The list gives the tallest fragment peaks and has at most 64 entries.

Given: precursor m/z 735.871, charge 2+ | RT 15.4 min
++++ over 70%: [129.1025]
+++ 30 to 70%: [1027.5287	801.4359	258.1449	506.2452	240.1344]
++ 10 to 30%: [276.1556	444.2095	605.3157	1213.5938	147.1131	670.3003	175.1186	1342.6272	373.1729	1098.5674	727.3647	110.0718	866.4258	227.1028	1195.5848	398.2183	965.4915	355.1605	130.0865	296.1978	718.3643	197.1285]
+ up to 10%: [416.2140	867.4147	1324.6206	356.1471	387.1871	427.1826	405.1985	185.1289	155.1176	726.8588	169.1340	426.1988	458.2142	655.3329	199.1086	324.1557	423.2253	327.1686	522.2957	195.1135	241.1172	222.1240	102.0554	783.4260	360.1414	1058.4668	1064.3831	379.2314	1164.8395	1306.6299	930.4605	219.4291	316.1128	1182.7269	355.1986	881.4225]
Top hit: KEDAPEPVVTEEK 99%
Formula: C63H103N15O25; Matched intensity: 82%; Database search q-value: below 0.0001; Neutral mass: 1469.727 Da
Peak identities: 102.0554 is imm E | 129.1025 is y1-H2O | 130.0865 is y1-NH3 | 147.1131 is y1 | 169.1340 is internal PV-CO | 197.1285 is internal PV | 199.1086 is internal PE-CO | 227.1028 is internal PE | 240.1344 is b2-H2O | 241.1172 is b2-NH3 | 258.1449 is b2 | 276.1556 is y2 | 296.1978 is internal PVV | 316.1128 is internal EDA | 324.1557 is internal PEP | 355.1605 is b3-H2O | 356.1471 is b3-NH3 | 360.1414 is internal TEE | 373.1729 is b3 | 387.1871 is y3-H2O | 405.1985 is y3 | 416.2140 is a4 | 423.2253 is internal PEPV | 426.1988 is b4-H2O | 427.1826 is b4-NH3 | 444.2095 is b4 | 506.2452 is y4 | 522.2957 is internal PEPVV | 605.3157 is y5 | 655.3329 is internal PVVTEE | 670.3003 is b6 | 726.8588 is prec-H2O 2+ | 783.4260 is y7-H2O | 801.4359 is y7 | 866.4258 is b8 | 965.4915 is b9 | 1027.5287 is y9 | 1098.5674 is y10 | 1195.5848 is b11 | 1213.5938 is y11 | 1324.6206 is b12 | 1342.6272 is y12

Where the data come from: Protein cleavage by trypsin. Fragmentation: HCD.